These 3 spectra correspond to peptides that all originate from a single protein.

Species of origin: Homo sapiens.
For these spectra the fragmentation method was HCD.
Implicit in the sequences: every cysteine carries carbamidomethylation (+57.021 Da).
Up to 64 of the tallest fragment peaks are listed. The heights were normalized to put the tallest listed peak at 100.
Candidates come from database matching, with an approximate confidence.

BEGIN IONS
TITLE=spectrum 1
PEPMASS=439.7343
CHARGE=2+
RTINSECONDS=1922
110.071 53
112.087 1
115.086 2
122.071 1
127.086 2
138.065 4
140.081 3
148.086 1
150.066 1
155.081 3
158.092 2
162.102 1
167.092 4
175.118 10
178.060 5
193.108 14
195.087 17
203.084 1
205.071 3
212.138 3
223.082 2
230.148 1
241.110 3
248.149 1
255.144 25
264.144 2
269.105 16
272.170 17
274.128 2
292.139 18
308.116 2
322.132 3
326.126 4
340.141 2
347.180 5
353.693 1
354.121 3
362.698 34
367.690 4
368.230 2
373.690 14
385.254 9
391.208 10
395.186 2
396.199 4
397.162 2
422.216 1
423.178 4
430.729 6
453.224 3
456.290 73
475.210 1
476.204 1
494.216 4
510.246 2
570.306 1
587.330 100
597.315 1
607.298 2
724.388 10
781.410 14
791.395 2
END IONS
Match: PGHMALPR
Match confidence: very strong
Ion assignments:
y1: 175.118
y2: 272.170
y3: 385.254
y4: 456.290
y5: 587.330
y6: 724.388
y6++: 362.698
y7: 781.410
y7++: 391.208
b2: 155.081
b3: 292.139
b4: 423.178
b5: 494.216
b6: 607.298
y1-NH3: 158.092
y2-NH3: 255.144
y3-NH3: 368.230
y5-NH3: 570.306
b3-H2O: 274.128
b5-H2O: 476.204
a2: 127.086
a3: 264.144
a4: 395.186
parent-H2O++: 430.729
int. GH-CO: 167.092
int. GH: 195.087
int. MA: 203.084
int. HM-CO: 241.110
int. HM: 269.105
int. GHM: 326.126
int. HMA: 340.141
int. GHMA: 397.162
int. HMAL: 453.224
imm H: 110.071
imm R-NH3: 112.087

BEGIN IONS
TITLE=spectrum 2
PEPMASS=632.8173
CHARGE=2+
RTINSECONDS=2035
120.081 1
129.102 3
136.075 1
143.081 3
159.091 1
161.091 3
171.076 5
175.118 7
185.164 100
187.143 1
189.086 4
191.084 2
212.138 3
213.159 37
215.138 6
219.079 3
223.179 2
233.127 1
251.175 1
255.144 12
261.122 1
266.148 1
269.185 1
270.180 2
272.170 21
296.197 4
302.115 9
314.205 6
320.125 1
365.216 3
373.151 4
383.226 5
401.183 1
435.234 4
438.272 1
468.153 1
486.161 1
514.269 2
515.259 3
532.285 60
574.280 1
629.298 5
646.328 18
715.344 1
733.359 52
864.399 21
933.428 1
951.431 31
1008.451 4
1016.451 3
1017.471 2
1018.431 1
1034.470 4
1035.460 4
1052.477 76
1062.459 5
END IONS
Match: VITSMSNPYPR
Match confidence: very strong
Ion assignments:
y1: 175.118
y2: 272.170
y3: 435.234
y5: 646.328
y7: 864.399
y8: 951.431
y9: 1052.477
b2: 213.159
b3: 314.205
b7: 733.359
y2-NH3: 255.144
y4-NH3: 515.259
y5-NH3: 629.298
y8-H2O: 933.428
y9-H2O: 1034.470
y9-NH3: 1035.460
y10-H2O++: 574.280
b3-H2O: 296.197
b4-H2O: 383.226
b5-H2O: 514.269
b7-H2O: 715.344
a2: 185.164
int. TS-CO: 161.091
int. TS-H2O: 171.076
int. IT-CO: 187.143
int. TS: 189.086
int. SM-CO: 191.084
int. IT: 215.138
int. SM: 219.079
int. PY-CO: 233.127
int. PY: 261.122
int. TSM-H2O: 302.115
int. TSM: 320.125
imm Y: 136.075

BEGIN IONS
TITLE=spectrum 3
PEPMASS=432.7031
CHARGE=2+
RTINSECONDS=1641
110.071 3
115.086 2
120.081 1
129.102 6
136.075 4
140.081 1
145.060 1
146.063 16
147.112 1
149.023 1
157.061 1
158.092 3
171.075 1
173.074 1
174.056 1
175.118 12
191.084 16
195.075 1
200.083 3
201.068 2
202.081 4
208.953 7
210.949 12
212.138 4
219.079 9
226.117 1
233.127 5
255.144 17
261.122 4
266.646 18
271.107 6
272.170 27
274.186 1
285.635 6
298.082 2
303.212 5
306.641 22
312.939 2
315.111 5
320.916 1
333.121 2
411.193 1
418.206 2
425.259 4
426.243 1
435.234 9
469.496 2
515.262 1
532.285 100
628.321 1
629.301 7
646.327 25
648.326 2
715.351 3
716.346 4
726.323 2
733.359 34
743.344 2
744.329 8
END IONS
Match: MSNPYPR
Match confidence: very strong
Ion assignments:
y1: 175.118
y2: 272.170
y3: 435.234
y4: 532.285
y4++: 266.646
y5: 646.327
y6: 733.359
b2: 219.079
b3: 333.121
y1-NH3: 158.092
y2-NH3: 255.144
y3-NH3: 418.206
y4-NH3: 515.262
y5-NH3: 629.301
y6-H2O: 715.351
b2-H2O: 201.068
b3-H2O: 315.111
a2: 191.084
int. SN: 202.081
int. PY-CO: 233.127
int. PY: 261.122
imm Y: 136.075

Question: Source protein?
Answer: Fos-related antigen 2 (FOSL2, P15408).

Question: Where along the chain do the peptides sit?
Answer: VITSMSNPYPR (68-78), MSNPYPR (72-78), PGHMALPR (92-99).

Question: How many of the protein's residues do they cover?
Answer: Coverage: 19 of 326 residues, 6%.